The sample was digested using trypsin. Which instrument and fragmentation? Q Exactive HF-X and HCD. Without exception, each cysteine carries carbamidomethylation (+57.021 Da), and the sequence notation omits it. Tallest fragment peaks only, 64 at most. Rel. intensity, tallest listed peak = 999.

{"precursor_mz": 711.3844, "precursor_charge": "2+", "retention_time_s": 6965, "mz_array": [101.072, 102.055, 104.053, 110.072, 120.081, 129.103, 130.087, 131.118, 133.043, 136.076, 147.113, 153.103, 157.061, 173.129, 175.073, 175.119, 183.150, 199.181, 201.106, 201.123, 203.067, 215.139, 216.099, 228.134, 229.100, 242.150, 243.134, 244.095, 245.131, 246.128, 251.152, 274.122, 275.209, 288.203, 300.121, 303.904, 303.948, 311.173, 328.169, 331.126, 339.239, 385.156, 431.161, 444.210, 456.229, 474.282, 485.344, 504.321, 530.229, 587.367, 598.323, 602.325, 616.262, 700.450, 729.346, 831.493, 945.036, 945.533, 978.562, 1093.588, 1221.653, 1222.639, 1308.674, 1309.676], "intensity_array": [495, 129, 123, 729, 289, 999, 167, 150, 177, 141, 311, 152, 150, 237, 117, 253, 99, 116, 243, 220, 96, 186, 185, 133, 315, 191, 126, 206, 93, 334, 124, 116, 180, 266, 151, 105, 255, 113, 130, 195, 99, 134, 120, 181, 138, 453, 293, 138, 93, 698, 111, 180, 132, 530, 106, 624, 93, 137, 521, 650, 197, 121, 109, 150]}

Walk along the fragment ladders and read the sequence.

For precursor m/z 711.3844 and charge 2+: neutral mass 1420.754 Da.

Take water plus a proton (19.018) as the start and read the y series from the C-terminus:
y1 175.119: +156.101 = R
y2 288.203: +113.084 = L/I
y3 474.282: +186.079 = W
y4 587.367: +113.085 = L/I
y5 700.450: +113.083 = L/I
y6 831.493: +131.043 = M
y7 978.562: +147.069 = F
y8 1093.588: +115.026 = D
y9 1221.653: +128.065 = Q
y10 1308.674: +87.021 = S
The gap from the last y ion to the whole peptide (MH+) is 113.09, which corresponds to L/I

b ladder as read from the N-terminus, with a proton (1.007) as the base:
b2 201.123: +200.116 = perhaps L/I + S, or T + V (order unknown)
b4 444.210: +243.087 = perhaps D + Q, or E + N, or G + W (order unknown)

Match: LSQDFMILWLR, calculated mass 1420.754 Da. Telling L from I takes more than these masses.

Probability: 0.99
What each peak is:
101.072  Q immonium
104.053  M immonium
120.081  F immonium
173.129  a(2)
175.119  y(1)
201.123  b(2)
288.203  y(2)
311.173  b(3)-H2O
331.126  int. SQD
444.210  b(4)
474.282  y(3)
587.367  y(4)
602.325  y(9)-H2O++
700.450  y(5)
831.493  y(6)
978.562  y(7)
1093.588  y(8)
1221.653  y(9)
1308.674  y(10)
1309.676  y(10) isotope